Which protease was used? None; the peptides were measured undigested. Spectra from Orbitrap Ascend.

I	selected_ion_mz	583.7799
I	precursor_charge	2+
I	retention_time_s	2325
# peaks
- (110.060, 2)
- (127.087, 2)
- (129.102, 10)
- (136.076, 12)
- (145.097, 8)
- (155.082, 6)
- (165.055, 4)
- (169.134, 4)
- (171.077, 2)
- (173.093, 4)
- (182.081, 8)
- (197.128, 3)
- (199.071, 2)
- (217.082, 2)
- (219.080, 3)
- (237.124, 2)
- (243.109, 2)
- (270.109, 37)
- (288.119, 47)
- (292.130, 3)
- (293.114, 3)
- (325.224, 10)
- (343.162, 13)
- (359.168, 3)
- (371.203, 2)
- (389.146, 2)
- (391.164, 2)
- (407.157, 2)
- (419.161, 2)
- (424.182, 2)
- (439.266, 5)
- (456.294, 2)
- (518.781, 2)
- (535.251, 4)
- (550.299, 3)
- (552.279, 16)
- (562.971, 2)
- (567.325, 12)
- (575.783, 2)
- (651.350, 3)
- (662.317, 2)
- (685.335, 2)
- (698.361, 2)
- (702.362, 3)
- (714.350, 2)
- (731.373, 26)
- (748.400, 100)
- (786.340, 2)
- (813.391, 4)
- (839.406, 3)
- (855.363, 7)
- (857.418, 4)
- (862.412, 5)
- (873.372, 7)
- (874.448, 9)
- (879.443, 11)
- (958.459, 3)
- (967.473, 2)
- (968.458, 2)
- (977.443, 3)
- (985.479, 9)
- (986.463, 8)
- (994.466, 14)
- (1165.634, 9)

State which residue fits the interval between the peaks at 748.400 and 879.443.
Taking the difference yields 131.043, in agreement with methionine (M), residue mass 131.040.

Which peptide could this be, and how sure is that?
1. ATDMPVKNQY: almost certain, 99%

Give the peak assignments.
748.400 = y6; 288.119 = b3; 270.109 = b3-18; 731.373 = y6-17; 552.279 = y4; 994.466 = y8; 136.076 = imm. Y; 567.325 = internal PVKNQ; 879.443 = y7; 325.224 = internal PVK; 985.479 = b9; 145.097 = a2; 182.081 = y1; 155.082 = b2-18; 862.412 = y7-17; 439.266 = internal PVKN; 173.093 = b2; 535.251 = y4-17; 169.134 = internal PV-28; 857.418 = b8; 651.350 = y5; 977.443 = y8-17; 839.406 = b8-18; 197.128 = internal PV; 293.114 = y2-17; 292.130 = y2-18; 419.161 = b4; 391.164 = a4; 407.157 = y3-17; 424.182 = y3; 217.082 = internal TD; 199.071 = internal TD-18; 243.109 = internal NQ; 968.458 = b9-17; 371.203 = internal KNQ; 967.473 = b9-18

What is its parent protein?
EVI5-like protein (EVI5L, Q96CN4), residues 131 to 140.

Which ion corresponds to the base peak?
It is y6 at m/z 748.400: the last 6 residues (PVKNQY), charge 1+.

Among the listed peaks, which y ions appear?
y1, y3, y4, y5, y6, y7 and y8.